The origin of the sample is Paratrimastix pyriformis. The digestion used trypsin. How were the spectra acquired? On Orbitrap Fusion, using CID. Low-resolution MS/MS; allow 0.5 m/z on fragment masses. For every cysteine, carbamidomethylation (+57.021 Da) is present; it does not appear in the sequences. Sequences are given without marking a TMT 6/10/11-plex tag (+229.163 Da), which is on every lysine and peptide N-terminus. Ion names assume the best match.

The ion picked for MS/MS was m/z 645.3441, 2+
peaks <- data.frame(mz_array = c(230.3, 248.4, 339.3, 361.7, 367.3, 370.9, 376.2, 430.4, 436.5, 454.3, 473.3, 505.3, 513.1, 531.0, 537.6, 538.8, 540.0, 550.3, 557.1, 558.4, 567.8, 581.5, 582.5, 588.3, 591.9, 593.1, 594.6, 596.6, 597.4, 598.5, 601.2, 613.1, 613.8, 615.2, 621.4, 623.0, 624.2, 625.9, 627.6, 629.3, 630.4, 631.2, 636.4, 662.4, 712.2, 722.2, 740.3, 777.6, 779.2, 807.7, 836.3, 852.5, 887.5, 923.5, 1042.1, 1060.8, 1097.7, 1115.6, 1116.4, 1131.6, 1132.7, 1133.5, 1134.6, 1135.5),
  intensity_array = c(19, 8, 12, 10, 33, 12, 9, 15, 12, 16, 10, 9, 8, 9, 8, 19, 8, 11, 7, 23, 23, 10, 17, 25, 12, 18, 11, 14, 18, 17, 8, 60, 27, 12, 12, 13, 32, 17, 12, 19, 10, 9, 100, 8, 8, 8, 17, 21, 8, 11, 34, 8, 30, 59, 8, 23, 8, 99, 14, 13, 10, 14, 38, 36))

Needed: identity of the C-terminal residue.
Arginine, symbol R.

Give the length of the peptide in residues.
The peptide has 10 residues.

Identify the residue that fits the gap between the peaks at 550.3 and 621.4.
The gap equals 71.1 and corresponds to alanine (A), which has a residue mass of 71.0.

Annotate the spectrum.
a1 = 339.3, b1 = 367.3, b6^2+ = 370.9, b2 = 454.3, y4 = 550.3, y5 = 621.4, precursor-18^2+ = 636.4, b6 = 740.3, y8 = 836.3, b7 = 887.5, y9 = 923.5, b9 = 1115.6, b9 M+1 = 1116.4

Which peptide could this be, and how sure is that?
1) HSGASAFLDR - 99%